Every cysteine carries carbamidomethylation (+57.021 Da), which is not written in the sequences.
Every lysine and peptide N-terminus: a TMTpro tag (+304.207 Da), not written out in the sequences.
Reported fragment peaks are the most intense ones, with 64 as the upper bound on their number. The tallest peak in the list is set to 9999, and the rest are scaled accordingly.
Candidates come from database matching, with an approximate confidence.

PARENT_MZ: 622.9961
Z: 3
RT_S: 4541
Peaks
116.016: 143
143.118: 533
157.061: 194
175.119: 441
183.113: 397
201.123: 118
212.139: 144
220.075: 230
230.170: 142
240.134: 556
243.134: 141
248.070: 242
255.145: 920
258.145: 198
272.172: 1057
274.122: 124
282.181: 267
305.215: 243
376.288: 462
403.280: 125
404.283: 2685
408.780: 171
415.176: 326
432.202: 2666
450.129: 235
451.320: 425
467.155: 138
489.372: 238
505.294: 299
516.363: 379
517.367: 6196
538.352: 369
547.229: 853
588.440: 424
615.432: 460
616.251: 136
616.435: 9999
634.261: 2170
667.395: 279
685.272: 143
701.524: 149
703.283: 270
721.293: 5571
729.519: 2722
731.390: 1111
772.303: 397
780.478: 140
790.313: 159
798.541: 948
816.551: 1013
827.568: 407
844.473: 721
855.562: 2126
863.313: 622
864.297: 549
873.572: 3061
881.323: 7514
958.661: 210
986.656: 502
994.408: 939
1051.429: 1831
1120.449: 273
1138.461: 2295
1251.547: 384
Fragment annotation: {"y_1 +R": 175.119, "y_2 +P": 272.172, "y_3 +C": 432.202, "y_4 +D": 547.229, "y_4 2+": 274.122, "y_5 +S": 634.261, "y_6 +S": 721.293, "y_7 +C": 881.323, "y_8 +L": 994.408, "y_9 +G": 1051.429, "y_10 +S": 1138.461, "y_11 +L": 1251.547, "b_1 +V": 404.283, "b_2 +I": 517.367, "b_3 +V": 616.435, "b_4 +L": 729.519, "b_5 +S": 816.551, "b_6 +G": 873.572, "b_7 +L": 986.656, "y_2-NH3": 255.145, "y_3-NH3": 415.176, "y_5-H2O": 616.251, "y_6-H2O": 703.283, "y_7-H2O": 863.313, "y_7-NH3": 864.297, "y_10-H2O": 1120.449, "b_5-H2O": 798.541, "b_6-H2O": 855.562, "a_1": 376.288, "a_2": 489.372, "a_3": 588.440, "a_4": 701.524, "a_7": 958.661, "internal LS-H2O": 183.113, "internal LS": 201.123, "internal CS-CO": 220.075, "internal LSG-H2O": 240.134, "internal CS": 248.070, "internal LSG": 258.145, "internal CSSD": 450.129, "cleaved tag": 305.215}
Call: VIVLSGLCSSDCPR (prob. 99%)
Elemental formula: C72[13C]7H136N20[15N]2O25S2 | Precursor error: +0.0 ppm | Matched intensity: 89% | Protein match: T-cell immunomodulatory protein (Itfg1, Q8R4E1) | Position in protein: 440-453 | Protein's organism: Rattus norvegicus | Neutral mass: 1865.966 Da | Order taken from the database: none
Probably co-isolated: AEPEILELESK, 3+, precursor 622.70. Ions: y_1 451.320, b_2 505.294, y_2 538.352, y_3 667.395, b_4 731.390, y_4 780.478, b_5 844.473

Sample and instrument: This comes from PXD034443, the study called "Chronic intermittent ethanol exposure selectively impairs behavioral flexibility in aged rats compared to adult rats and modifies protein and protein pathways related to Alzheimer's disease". Species sampled: Rattus norvegicus. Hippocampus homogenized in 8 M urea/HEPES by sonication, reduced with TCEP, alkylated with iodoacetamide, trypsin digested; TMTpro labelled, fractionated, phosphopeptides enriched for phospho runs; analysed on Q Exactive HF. The sample: material: hippocampus; time: young adult (8 weeks old at start); tmt mix: ethanol gavage and water gavage rats; fraction: 15. Protein cleavage by trypsin. Instrument used: Q Exactive HF.